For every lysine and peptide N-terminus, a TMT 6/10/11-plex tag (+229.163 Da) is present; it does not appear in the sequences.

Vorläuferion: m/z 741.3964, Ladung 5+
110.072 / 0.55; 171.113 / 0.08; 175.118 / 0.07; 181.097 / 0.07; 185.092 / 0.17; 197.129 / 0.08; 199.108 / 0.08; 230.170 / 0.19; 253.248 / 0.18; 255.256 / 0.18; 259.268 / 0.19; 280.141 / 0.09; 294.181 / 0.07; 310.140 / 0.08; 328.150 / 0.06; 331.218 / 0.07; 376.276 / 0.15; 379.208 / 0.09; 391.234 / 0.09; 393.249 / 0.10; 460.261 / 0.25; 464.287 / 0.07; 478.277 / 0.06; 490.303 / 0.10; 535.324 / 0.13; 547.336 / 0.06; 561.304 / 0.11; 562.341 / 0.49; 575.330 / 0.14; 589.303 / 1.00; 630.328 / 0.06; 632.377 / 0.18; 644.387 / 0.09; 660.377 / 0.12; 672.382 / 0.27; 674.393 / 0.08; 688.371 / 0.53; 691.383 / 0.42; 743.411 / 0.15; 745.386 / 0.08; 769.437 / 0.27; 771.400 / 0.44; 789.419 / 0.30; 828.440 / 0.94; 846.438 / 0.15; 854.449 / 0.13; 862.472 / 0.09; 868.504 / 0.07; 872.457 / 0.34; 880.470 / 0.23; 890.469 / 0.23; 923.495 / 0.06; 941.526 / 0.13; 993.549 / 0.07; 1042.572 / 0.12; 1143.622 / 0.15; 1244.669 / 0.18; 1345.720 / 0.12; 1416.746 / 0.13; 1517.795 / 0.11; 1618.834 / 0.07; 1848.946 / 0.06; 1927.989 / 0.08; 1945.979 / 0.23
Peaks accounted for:
| m/z | ion |
|---|---|
| 110.072 | Imm-H |
| 171.113 | internal-VA |
| 181.097 | internal-TP-H2O |
| 197.129 | internal-PV |
| 199.108 | internal-TP |
| 230.170 | intact tag |
| 280.141 | internal-AAH |
| 294.181 | internal-PPV |
| 310.140 | internal-PTE-H2O |
| 328.150 | internal-PTE |
| 331.218 | b1 |
| 376.276 | y1 |
| 379.208 | internal-VAAH |
| 391.234 | internal-PPPV |
| 393.249 | internal-PPVV |
| 460.261 | b2 |
| 464.287 | internal-PPVVA |
| 490.303 | internal-PPPVV |
| 535.324 | internal-PPVVAA |
| 561.304 | a3 |
| 562.341 | y3 |
| 575.330 | internal-PVVAAH |
| 589.303 | b3 |
| 660.377 | a4 |
| 688.371 | b4 |
| 691.383 | y4 |
| 789.419 | b5 |
| 828.440 | y5 |
| 862.472 | a6 |
| 872.457 | b6-H2O |
| 890.469 | b6 |
| 941.526 | y6 |
| 1042.572 | y7 |
| 1143.622 | y8 |
| 1244.669 | y9 |
| 1345.720 | y10 |
| 1416.746 | y11 |
| 1517.795 | y12 |
| 1848.946 | y15 |
| 1927.989 | y16-H2O |
| 1945.979 | y16 |
Peptide call: TEEVTTPPPVVAAHVPTETTATTTTIHEGEK
Match confidence: 99%
Error: +1.4 ppm
Explained intensity: 72%
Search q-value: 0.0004
Protein: Ultraviolet-B-repressible dehydrin-related protein (Q8VYY0)
Taxon: Pisum sativum
Neutral mass: 3701.946 Da
Order not shown by the fragments: P7-V15, T17-T19, G29-E30

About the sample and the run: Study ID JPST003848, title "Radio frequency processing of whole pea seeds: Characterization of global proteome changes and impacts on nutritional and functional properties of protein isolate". Species of origin: Lathyrus oleraceus subsp. oleraceus. Experimental condition: material: seed protein isolate. Digestion enzyme: trypsin. The mass spectrometer used for acquisition was Q Exactive.